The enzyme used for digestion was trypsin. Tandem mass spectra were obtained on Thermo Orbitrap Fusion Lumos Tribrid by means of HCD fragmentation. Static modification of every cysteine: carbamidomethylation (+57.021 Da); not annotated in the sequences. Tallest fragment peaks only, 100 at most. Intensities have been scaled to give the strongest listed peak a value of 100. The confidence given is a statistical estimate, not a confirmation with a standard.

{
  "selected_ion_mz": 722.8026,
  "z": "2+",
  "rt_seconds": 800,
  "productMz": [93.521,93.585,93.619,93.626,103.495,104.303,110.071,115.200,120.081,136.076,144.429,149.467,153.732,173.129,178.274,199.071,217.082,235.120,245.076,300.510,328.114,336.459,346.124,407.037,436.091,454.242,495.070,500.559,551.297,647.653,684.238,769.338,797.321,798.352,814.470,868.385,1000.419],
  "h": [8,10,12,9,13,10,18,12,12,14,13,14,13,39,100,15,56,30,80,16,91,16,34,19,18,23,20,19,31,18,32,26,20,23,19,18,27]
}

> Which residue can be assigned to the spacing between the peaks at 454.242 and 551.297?
The gap comes to 97.055. The residue that fits is proline (P), residue mass 97.053.

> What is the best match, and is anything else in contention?
DETVSDCSPHIAN
Estimated probability: 0.99

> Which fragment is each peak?
110.071 -> imm H | 217.082 -> a2 | 235.120 -> internal PH | 245.076 -> b2 | 328.114 -> b3-H2O | 346.124 -> b3 | 454.242 -> y4 | 551.297 -> y5 | 798.352 -> y7 | 1000.419 -> y9

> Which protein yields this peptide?
F-actin-capping protein subunit beta (CAPZB, P47756), residues 200 to 212.